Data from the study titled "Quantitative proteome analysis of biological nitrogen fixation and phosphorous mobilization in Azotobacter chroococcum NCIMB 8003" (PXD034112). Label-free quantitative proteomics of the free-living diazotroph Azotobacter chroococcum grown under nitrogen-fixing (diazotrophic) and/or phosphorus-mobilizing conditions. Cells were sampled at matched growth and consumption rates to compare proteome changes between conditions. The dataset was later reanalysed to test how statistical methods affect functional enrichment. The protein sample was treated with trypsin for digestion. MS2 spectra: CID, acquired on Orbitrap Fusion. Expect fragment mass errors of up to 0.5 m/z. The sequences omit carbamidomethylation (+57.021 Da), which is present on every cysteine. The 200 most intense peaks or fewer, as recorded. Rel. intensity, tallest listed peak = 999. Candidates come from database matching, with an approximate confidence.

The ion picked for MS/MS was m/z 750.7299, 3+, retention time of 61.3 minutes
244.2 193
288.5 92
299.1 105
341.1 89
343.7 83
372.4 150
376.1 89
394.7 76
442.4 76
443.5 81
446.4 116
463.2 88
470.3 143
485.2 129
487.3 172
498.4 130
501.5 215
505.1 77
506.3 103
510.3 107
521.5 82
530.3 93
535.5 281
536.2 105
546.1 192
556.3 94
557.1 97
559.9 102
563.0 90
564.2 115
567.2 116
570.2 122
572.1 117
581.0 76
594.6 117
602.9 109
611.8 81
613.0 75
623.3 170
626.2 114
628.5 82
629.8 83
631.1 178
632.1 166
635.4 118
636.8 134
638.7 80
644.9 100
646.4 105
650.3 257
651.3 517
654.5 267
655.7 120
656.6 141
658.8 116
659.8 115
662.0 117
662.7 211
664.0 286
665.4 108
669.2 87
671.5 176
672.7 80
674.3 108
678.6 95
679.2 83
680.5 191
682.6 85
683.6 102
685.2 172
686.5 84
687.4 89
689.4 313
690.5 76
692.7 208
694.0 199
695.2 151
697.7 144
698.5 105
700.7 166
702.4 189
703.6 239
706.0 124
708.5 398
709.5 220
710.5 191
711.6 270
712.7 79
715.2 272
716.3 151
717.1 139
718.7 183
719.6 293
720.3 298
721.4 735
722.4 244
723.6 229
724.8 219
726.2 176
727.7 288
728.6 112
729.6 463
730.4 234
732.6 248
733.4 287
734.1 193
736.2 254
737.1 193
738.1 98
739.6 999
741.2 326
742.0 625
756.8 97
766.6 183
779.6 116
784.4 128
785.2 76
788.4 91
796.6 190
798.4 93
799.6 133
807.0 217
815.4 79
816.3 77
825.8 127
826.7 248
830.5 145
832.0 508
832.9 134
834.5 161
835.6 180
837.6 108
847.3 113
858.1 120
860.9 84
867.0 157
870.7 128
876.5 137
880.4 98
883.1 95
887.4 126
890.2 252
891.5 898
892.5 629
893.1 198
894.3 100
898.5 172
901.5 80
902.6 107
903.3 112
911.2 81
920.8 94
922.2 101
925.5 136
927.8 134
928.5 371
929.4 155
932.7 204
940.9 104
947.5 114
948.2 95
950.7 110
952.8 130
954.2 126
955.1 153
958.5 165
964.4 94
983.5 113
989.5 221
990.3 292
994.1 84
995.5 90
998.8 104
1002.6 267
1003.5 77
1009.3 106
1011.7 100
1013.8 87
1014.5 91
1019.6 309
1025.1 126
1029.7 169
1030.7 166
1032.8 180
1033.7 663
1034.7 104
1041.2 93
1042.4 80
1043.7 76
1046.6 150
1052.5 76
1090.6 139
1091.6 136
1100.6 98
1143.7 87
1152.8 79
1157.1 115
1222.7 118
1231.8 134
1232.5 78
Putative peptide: GQSAEDKVITMAQGLADYKPK (firm)
Formula: C97H160N26O33S
Share of listed intensity explained: 17%
Cleavages seen: 13 of 20
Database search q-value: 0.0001
Precursor neutral mass: 2249.168 Da
Stretches of unproven order: G1-Q2, S3-A4, E5-D6, K7-V8, T10-M11, D17-K19
Identified fragments:
* 244.2 = y2
* 546.1 = y10++
* 570.2 = b6-H2O
* 581.0 = b11++
* 650.3 = y5
* 662.0 = y12++
* 689.4 = y19+++
* 721.4 = y6
* 722.4 = y6 iso1
* 815.4 = b8
* 832.0 = y15++
* 834.5 = y7
* 891.5 = y8
* 892.5 = y8 iso1
* 928.5 = b9
* 929.4 = b9 iso1
* 954.2 = y17++
* 1019.6 = y9
* 1043.7 = b20-H2O++
* 1052.5 = b20++
* 1090.6 = y10